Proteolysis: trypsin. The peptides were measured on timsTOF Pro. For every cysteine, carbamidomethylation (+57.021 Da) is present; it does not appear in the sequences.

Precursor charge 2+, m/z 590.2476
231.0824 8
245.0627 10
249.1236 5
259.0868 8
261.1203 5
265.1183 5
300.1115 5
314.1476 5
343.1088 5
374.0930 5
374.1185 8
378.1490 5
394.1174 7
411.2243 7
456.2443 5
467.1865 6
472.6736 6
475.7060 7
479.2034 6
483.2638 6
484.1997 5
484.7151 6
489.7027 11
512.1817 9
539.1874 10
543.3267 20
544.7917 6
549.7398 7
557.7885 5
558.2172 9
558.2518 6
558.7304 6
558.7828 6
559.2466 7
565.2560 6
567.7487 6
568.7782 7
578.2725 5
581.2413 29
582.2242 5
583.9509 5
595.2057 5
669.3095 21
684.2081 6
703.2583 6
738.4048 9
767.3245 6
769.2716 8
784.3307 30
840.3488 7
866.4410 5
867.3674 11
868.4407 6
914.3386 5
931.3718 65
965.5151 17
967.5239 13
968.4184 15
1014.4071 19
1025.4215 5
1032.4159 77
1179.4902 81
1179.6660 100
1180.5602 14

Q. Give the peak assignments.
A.
249.1236	b2
374.1185	internal DEE
378.1490	b3-H2O
411.2243	y3
558.2518	prec-CH4SO²⁺
581.2413	prec-H2O²⁺
669.3095	y5
769.2716	b6
784.3307	y6
931.3718	y7
968.4184	y8-CH4SO
1014.4071	y8-H2O
1032.4159	y8
1179.4902	prec

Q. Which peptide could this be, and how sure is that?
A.
  FTM[Oxidation]DEEYTK | almost certain

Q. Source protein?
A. Valine--tRNA ligase (valS, B2UMS7), residues 146 to 154.